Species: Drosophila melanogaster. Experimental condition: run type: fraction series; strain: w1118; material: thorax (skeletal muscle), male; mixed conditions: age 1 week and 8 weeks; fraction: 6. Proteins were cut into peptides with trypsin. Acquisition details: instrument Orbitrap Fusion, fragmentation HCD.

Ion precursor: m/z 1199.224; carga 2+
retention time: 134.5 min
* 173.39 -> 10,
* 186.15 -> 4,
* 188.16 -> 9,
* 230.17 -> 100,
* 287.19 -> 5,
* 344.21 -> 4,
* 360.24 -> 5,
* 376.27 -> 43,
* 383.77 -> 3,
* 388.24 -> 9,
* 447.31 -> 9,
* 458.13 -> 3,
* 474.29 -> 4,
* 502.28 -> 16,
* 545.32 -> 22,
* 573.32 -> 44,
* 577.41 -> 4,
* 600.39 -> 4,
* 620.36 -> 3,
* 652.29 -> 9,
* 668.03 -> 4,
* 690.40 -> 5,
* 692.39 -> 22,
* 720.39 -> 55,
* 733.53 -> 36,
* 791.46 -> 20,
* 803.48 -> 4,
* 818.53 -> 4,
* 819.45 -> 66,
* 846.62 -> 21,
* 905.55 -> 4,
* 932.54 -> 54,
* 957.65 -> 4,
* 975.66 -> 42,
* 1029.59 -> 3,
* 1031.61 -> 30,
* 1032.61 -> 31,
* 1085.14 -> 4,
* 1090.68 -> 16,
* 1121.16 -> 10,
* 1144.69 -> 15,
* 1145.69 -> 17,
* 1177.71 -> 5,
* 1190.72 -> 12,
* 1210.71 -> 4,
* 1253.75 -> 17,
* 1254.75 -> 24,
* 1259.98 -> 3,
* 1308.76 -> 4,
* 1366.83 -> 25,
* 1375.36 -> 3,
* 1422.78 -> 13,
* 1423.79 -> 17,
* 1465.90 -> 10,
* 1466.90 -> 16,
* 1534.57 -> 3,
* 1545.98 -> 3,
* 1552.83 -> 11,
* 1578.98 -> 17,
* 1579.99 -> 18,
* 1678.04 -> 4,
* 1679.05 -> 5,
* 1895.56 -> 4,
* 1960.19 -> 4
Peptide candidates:
#1 (+229.16)-GTGGAFVLVLYDEIK(+229.16)K(+229.16) | confident, 99%
PTMs: a TMT 6/10/11-plex tag on the N-terminus, a TMT 6/10/11-plex tag on K15 and a TMT 6/10/11-plex tag on K16; Elemental formula: C104[13C]12H188N21[15N]3O29; Theoretical neutral mass: 2396.4288 Da; Intensity explained: 85%; Bonds covered: 14 of 15; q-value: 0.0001; Precursor neutral mass: 2396.433 Da; Residues whose order the peaks leave open: none
Peaks accounted for:
m/z 230.17: tag ion
m/z 819.45: b7
m/z 720.39: b6
m/z 932.54: b8
m/z 573.32: b5
m/z 376.27: y1
m/z 975.66: y4
m/z 733.53: y2
m/z 1032.61: b9 M+1
m/z 1031.61: b9
m/z 1366.83: y7
m/z 1254.75: y6 M+1
m/z 692.39: a6
m/z 545.32: a5
m/z 846.62: y3
m/z 791.46: a7
m/z 1579.99: y9 M+1
m/z 1145.69: b10 M+1
m/z 1253.75: y6
m/z 1423.79: b12 M+1
m/z 1578.98: y9
m/z 1090.68: y5
m/z 502.28: b4
m/z 1466.90: y8 M+1
m/z 1144.69: b10
m/z 1422.78: b12
m/z 1465.90: y8
m/z 388.24: b2
m/z 1679.05: y10 M+1
m/z 287.19: b1
m/z 360.24: a2
m/z 474.29: a4
m/z 957.65: y4-18
m/z 600.39: internal EIK(+229.16)
m/z 1678.04: y10